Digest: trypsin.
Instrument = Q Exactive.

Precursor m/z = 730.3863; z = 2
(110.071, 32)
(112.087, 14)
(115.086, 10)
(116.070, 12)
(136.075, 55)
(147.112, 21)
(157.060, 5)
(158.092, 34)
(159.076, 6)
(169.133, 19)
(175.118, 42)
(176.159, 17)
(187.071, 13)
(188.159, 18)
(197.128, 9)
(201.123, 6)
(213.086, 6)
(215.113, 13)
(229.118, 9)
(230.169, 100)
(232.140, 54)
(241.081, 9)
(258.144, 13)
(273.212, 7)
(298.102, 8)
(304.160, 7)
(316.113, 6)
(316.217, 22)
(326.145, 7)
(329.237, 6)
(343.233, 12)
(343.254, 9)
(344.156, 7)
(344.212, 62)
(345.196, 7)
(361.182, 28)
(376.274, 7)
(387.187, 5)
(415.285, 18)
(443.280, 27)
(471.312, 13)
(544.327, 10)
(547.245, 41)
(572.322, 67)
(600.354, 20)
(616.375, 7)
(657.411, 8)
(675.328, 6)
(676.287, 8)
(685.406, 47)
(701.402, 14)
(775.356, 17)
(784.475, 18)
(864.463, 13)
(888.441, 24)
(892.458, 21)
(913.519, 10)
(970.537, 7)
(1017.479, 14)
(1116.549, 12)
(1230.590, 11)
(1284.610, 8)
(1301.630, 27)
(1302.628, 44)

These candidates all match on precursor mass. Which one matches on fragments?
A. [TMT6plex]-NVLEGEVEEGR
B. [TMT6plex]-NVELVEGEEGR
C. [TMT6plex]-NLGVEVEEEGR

Final answer: B, [TMT6plex]-NVELVEGEEGR. Matching b and y ions: 10 for A, 16 for B and 6 for C.

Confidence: 0.99
Ions assigned: tag ion 230.169; b3 572.322; b1 344.212; y2 232.140; b4 685.406; y1 175.118; y5 547.245; y1-17 158.092; y3 361.182; b2 443.280; y8 888.441; a1 316.217; b5 784.475; a2 415.285; y7 775.356; imm R-17 112.087; y9 1017.479; y2-17 215.113; internal EG 187.071; y10 1116.549; b6 913.519; a3 544.327; internal VE 229.118; internal EGE-18 298.102; y6 676.287; a4 657.411; y3-17 344.156; b7 970.537; internal EG-28 159.076; internal EGE 316.113; internal VE-28 201.123